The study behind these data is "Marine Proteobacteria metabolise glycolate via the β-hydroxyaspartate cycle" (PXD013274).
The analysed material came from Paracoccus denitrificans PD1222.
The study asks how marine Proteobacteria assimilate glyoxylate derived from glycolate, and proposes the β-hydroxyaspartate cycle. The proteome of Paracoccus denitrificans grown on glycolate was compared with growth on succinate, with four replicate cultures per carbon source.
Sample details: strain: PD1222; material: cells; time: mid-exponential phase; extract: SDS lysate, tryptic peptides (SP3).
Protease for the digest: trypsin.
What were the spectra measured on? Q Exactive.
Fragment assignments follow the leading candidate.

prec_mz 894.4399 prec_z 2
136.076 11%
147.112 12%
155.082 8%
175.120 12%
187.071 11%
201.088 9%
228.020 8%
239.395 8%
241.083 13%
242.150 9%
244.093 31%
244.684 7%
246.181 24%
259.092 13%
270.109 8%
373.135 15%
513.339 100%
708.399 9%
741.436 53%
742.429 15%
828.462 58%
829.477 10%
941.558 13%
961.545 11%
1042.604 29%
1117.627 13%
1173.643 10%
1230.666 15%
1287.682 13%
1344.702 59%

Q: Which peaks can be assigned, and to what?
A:
mz,ion
147.112,y1 +K
246.181,y2 +V
513.339,y5 +PGL
741.436,y7 +PM
828.462,y8 +S
941.558,y9 +L
1042.604,y10 +T
1173.643,y11 +M
1230.666,y12 +G
1287.682,y13 +G
1344.702,y14 +G
244.093,b3 +GGE
373.135,b4 +E
155.082,internal-PG
187.071,internal-GE
201.088,internal-EA
241.083,internal-EE-H2O
259.092,internal-EE

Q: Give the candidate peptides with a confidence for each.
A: GGEEAGGGMTLSPMPGLVK (99%)

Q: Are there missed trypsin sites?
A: Missed sites: 0.

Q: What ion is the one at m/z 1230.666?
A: The identity of the m/z 1230.666 peak is y12: the last 12 residues (GMTLSPMPGLVK), charge 1+.

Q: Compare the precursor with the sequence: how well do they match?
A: The calculated m/z is 894.4370, so the error is +3.3 ppm.

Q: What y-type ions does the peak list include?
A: y1, y2, y5, y7, y8, y9, y10, y11, y12, y13 and y14.